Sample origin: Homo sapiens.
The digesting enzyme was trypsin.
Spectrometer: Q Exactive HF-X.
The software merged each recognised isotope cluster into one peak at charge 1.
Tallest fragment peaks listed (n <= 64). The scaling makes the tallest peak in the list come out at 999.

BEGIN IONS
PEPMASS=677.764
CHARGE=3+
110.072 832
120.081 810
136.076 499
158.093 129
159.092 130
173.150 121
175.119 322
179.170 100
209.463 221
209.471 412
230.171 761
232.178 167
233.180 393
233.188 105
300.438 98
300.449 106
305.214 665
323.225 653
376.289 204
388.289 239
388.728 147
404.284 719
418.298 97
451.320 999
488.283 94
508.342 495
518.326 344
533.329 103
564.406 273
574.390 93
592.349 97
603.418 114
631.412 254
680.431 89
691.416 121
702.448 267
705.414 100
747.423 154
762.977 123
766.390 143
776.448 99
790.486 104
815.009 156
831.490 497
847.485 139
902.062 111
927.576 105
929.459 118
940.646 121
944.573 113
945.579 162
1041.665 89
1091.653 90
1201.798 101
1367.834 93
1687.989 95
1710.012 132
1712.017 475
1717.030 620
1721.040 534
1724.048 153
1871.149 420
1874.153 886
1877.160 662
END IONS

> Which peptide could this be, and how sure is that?
#1 (tmtpro)-VNLAELFK(tmtpro)GK(tmtpro) | 0.99

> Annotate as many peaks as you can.
immonium F = 120.081; whole tag = 305.214; a1 = 376.289; b1 = 404.284; y1 = 451.320; y2 = 508.342; b2 = 518.326; a3 = 603.418; b3 = 631.412; b4 = 702.448; b5 = 831.490; y3 = 940.646; b6 = 944.573; b7 = 1091.653

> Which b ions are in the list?
b1, b2, b3, b4, b5, b6 and b7.

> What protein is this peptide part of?
Peroxiredoxin-5, mitochondrial (PRDX5, P30044), residues 76 to 85.

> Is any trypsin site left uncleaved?
Total missed: 1 (after K8).

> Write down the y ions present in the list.
y1, y2 and y3.